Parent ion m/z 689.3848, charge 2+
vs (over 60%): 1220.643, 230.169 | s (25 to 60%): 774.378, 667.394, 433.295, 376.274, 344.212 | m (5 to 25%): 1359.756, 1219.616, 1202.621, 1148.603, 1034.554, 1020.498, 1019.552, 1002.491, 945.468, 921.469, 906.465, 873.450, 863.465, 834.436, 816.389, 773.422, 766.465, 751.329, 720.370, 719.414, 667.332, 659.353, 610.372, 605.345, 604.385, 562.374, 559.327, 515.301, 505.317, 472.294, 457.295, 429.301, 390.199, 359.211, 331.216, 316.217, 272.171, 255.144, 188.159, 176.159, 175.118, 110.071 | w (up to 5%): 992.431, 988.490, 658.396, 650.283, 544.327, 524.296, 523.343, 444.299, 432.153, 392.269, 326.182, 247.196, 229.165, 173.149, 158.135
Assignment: (+229.16)-NLSDDVEK(+229.16)
Assignment confidence: very high
Modifications: a TMT 6/10/11-plex tag on the N-terminus and a TMT 6/10/11-plex tag on K8
Elemental formula: C53[13C]8H102N12[15N]2O21
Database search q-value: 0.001
Protein: Uncharacterized protein (NEMVEDRAFT_v1g212997, A7SIY7)
Position in protein: 318-325
Observed mass: 1376.755 Da
Annotation:
ion	m/z
y1	376.27
y2	505.32
y3	604.39
y4	719.41
y5	834.44
y6	921.47
y7	1034.55
b1	344.21
b2	457.30
b3	544.33
b4	659.35
b5	774.38
b6	873.45
b7	1002.49
a1	316.22
a2	429.30
intact tag	230.17

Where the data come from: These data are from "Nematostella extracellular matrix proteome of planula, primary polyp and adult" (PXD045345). This sample is of Nematostella vectensis origin. The sample: material: decellularized mesoglea (extracellular matrix). Protease for the digest: trypsin. Data were collected on Q Exactive.